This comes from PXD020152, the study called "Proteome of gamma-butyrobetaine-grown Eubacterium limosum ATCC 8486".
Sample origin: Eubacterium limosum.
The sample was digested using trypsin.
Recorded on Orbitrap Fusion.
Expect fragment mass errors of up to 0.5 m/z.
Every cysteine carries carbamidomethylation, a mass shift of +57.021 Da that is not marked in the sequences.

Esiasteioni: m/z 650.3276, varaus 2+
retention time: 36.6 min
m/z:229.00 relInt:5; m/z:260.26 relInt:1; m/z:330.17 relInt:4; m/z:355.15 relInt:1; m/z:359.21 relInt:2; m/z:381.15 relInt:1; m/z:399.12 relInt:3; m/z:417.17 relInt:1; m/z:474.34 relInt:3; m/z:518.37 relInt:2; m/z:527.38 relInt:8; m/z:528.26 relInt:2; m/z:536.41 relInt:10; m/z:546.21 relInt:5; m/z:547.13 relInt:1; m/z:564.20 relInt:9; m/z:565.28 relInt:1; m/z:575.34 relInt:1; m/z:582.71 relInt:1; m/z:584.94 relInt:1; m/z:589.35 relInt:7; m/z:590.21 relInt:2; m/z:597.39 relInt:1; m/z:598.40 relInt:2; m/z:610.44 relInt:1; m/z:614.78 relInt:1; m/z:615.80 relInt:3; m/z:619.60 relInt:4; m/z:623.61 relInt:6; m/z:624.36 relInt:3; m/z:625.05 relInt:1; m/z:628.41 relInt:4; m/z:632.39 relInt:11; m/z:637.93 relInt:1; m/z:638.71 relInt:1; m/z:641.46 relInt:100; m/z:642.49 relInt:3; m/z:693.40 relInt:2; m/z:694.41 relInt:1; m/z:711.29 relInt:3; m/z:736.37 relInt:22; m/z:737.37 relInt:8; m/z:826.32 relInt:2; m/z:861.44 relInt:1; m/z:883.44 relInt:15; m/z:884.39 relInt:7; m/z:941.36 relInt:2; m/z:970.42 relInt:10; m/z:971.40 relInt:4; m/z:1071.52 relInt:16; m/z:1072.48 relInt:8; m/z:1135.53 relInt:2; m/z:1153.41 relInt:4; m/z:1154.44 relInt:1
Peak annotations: 641.46 precursor-H2O(2+), 736.37 y6, 1071.52 y9, 883.44 y7, 536.41 y9(2+), 970.42 y8, 564.20 b5, 737.37 y6+i, 527.38 y9-H2O(2+), 1072.48 y9+i, 884.39 y7+i, 589.35 y5, 546.21 b5-H2O, 229.00 b2, 330.17 b3, 1153.41 b10, 971.40 y8+i, 399.12 b4-H2O, 474.34 y4, 711.29 b6, 590.21 y5+i, 565.28 b5+i, 547.13 b5-H2O+i, 1154.44 b10+i
Call: LDTSFFDDVLK, 0.99
Modified residues: none
Chemical formula: C60H90N12O20
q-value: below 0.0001
Residues whose order the peaks leave open: L1-D2, D8-L10